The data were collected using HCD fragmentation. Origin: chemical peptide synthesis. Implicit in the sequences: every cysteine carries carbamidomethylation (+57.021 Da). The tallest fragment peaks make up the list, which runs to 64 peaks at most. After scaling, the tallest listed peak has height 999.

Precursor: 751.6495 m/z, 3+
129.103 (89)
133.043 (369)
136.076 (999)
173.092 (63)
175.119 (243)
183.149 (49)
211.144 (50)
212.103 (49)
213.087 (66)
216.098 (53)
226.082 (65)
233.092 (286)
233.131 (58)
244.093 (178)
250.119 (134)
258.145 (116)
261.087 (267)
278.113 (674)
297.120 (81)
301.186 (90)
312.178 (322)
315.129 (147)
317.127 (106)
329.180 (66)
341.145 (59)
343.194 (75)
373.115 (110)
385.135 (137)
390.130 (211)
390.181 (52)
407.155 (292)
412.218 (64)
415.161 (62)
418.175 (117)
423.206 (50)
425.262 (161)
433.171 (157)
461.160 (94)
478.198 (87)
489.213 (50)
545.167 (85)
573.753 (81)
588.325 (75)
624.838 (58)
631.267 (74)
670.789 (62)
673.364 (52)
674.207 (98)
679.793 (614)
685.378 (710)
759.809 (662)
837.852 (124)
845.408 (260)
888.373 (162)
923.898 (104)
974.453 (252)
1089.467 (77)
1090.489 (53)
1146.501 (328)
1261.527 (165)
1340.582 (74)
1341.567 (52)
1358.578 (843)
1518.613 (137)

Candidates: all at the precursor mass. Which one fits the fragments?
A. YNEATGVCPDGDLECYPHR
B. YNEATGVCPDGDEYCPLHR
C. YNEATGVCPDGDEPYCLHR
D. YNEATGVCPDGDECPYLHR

D (YNEATGVCPDGDECPYLHR). Compare the matched b and y ions: 18 for A, 21 for B, 21 for C and 23 for D.

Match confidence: very strong
Peak assignments:
136.08	imm(Y)
1358.58	y11
685.38	y5
278.11	b2
759.81	y12^2
679.79	y11^2
133.04	imm(C(cam))
1146.50	y9
312.18	y2
407.16	b3
261.09	b2-NH3
845.41	y6
974.45	y7
175.12	y1
390.13	b3-NH3
244.09	internal NE
1261.53	y10
888.37	y15^2
425.26	y3
315.13	internal NEA
1518.61	y12
385.14	internal PDGD
250.12	a2
837.85	y14^2
418.18	internal TGVC
258.15	internal TGV
373.12	internal CPD
317.13	internal GVC
923.90	y16^2
674.21	internal PDGDEC
478.20	b4
297.12	internal NEA-H2O
573.75	y9^2
343.19	y5^2
588.33	y4
631.27	y10^2
213.09	internal PD
329.18	internal ATGV
226.08	internal NE-H2O
173.09	internal AT
670.79	y11-H2O^2
216.10	internal NE-CO
423.21	y6^2